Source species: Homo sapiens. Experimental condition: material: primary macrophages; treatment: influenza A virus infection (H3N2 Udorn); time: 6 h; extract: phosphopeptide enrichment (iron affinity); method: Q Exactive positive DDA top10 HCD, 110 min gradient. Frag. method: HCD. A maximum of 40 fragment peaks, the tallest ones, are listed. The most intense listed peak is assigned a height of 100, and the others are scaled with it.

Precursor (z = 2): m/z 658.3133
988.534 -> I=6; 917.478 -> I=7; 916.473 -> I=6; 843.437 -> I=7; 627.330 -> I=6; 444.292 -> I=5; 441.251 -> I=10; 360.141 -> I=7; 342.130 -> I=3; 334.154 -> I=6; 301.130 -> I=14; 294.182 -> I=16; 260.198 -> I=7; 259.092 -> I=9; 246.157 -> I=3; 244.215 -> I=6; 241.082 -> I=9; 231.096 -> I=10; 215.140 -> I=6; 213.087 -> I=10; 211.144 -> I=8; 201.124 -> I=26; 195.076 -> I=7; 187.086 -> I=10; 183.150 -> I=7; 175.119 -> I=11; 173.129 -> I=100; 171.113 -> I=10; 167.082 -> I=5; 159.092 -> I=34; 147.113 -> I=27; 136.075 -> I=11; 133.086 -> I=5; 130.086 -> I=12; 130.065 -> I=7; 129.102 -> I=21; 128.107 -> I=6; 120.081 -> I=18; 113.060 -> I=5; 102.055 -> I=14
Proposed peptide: SLETEEWFFK (confident, 99%)
Elemental formula: C63H86N12O19
Cleavages seen: 5 of 9
Protein's organism: Homo sapiens
Stretches of unproven order: S1-L2, E3-E6
Matched peaks: 102.055 [immonium E]; 120.081 [immonium F]; 129.102 [y1-18]; 130.086 [y1-17]; 147.113 [y1]; 159.092 [immonium W]; 173.129 [a2]; 201.124 [b2]; 213.087 [internal ET-18]; 231.096 [internal ET]; 241.082 [internal EE-18]; 259.092 [internal EE]; 294.182 [y2]; 334.154 [internal WF]; 342.130 [internal ETE-18]; 360.141 [internal ETE]; 441.251 [y3]; 627.330 [y4]